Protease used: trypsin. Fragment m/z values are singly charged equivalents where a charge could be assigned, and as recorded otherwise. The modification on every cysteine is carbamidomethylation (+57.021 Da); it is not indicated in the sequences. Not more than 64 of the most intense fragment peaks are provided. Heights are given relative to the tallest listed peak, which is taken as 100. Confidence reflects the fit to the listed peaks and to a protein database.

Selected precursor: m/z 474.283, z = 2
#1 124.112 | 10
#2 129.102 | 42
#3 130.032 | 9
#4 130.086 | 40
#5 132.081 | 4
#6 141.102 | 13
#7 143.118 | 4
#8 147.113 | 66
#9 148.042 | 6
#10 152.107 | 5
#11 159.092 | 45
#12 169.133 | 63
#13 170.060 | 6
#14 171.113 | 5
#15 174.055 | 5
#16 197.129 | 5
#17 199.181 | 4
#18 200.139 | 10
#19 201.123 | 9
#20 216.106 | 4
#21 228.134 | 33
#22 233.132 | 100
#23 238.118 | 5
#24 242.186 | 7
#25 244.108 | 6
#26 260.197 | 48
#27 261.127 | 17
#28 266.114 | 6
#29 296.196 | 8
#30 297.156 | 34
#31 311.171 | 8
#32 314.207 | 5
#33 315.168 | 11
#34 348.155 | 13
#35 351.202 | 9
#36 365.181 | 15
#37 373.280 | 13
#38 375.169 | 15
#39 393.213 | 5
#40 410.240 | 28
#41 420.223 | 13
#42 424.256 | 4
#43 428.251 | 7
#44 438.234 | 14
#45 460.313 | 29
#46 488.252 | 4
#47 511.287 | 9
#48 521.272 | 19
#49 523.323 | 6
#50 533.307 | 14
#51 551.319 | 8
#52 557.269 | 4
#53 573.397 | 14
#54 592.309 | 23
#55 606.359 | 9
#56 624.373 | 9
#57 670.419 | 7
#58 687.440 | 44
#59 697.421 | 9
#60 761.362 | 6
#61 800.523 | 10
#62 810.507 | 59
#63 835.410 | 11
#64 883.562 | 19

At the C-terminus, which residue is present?
K, that is, lysine.

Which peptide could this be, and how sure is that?
M[+15.9949]INLSILK (99%)

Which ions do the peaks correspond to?
147.113 [y1]; 260.197 [y2]; 373.280 [y3]; 460.313 [y4]; 573.397 [y5]; 687.440 [y6]; 800.523 [y7]; 261.127 [b2]; 375.169 [b3]; 488.252 [b4]; 129.102 [y1-H2O]; 130.086 [y1-NH3]; 242.186 [y2-H2O]; 670.419 [y6-NH3]; 197.129 [b2-CH4SO]; 311.171 [b3-CH4SO]; 424.256 [b4-CH4SO]; 511.287 [b5-CH4SO]; 557.269 [b5-H2O]; 624.373 [b6-CH4SO]; 233.132 [a2]; 296.196 [int(LSI-H2O)]; 297.156 [int(NLS-H2O)]; 314.207 [int(LSI)]; 315.168 [int(NLS)]; 428.251 [int(INLS)]

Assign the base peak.
Identity of m/z 233.132: a2 - the first 2 residues (MI), charge 1+, minus CO.

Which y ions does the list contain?
y1, y2, y3, y4, y5, y6 and y7.

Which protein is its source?
1-acyl-sn-glycerol-3-phosphate acyltransferase gamma (LOC118262091, A0A2H1X3D1, Spodoptera frugiperda), residues 1 to 8.